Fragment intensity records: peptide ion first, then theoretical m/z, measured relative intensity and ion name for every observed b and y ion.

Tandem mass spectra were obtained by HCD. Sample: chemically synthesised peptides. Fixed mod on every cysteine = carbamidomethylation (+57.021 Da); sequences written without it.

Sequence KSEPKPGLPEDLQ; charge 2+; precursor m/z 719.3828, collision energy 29
(147.0764 m/z, 100.0) "y1"
(216.1343 m/z, 11.0) "b2"
(260.1605 m/z, 44.0) "y2"
(345.1768 m/z, 41.0) "b3"
(375.1874 m/z, 6.0) "y3"
(419.2451 m/z, 2.0) "b8(2+)"
(442.2296 m/z, 3.0) "b4"
(467.7715 m/z, 2.0) "b9(2+)"
(504.2300 m/z, 2.0) "y4"
(532.2928 m/z, 11.0) "b10(2+)"
(547.2980 m/z, 8.0) "y10(2+)"
(570.3246 m/z, 46.0) "b5"
(589.8062 m/z, 97.0) "b11(2+)"
(601.2828 m/z, 88.0) "y5"
(611.8193 m/z, 2.0) "y11(2+)"
(646.3483 m/z, 64.0) "b12(2+)"
(667.3774 m/z, 3.0) "b6"
(714.3668 m/z, 4.0) "y6"
(724.3988 m/z, 4.0) "b7"
(837.4828 m/z, 73.0) "b8"
(868.4411 m/z, 41.0) "y8"
(934.5356 m/z, 3.0) "b9"
(996.5360 m/z, 2.0) "y9"
(1063.5782 m/z, 10.0) "b10"
(1093.5887 m/z, 30.0) "y10"
(1178.6052 m/z, 25.0) "b11"
(1222.6313 m/z, 5.0) "y11"
(1291.6892 m/z, 22.0) "b12"
(1309.6635 m/z, 12.0) "y12"

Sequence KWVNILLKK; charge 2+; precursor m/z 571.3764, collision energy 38
(147.1128 m/z, 100.0) "y1"
(275.2078 m/z, 82.3) "y2"
(315.1815 m/z, 17.6) "b2"
(388.2918 m/z, 41.2) "y3"
(414.2500 m/z, 17.6) "b3"
(501.3759 m/z, 29.4) "y4"
(528.2929 m/z, 11.8) "b4"
(614.4600 m/z, 11.8) "y5"
(641.3770 m/z, 47.1) "b5"
(728.5029 m/z, 47.1) "y6"
(754.4610 m/z, 29.4) "b6"
(827.5713 m/z, 70.6) "y7"
(867.5451 m/z, 11.8) "b7"
(1013.6506 m/z, 64.7) "y8"

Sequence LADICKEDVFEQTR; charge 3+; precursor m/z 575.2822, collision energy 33
(175.1190 m/z, 17.0) "y1"
(185.1284 m/z, 66.0) "b2"
(276.1666 m/z, 16.0) "y2"
(300.1554 m/z, 50.0) "b3"
(340.6718 m/z, 10.0) "y5(2+)"
(404.2252 m/z, 50.0) "y3"
(413.2395 m/z, 3.0) "b4"
(473.2209 m/z, 8.0) "b8(2+)"
(533.2678 m/z, 69.0) "y4"
(573.2701 m/z, 3.0) "b5"
(576.2882 m/z, 27.0) "y9(2+)"
(656.3035 m/z, 82.0) "y10(2+)"
(680.3362 m/z, 100.0) "y5"
(701.3651 m/z, 1.0) "b6"
(712.8456 m/z, 29.0) "y11(2+)"
(770.3590 m/z, 91.0) "y12(2+)"
(779.4046 m/z, 29.0) "y6"
(805.8776 m/z, 72.0) "y13(2+)"
(830.4077 m/z, 3.0) "b7"
(894.4316 m/z, 39.0) "y7"
(945.4346 m/z, 21.0) "b8"
(1023.4742 m/z, 56.0) "y8"
(1044.5031 m/z, 8.0) "b9"
(1151.5691 m/z, 23.0) "y9"
(1311.5997 m/z, 11.0) "y10"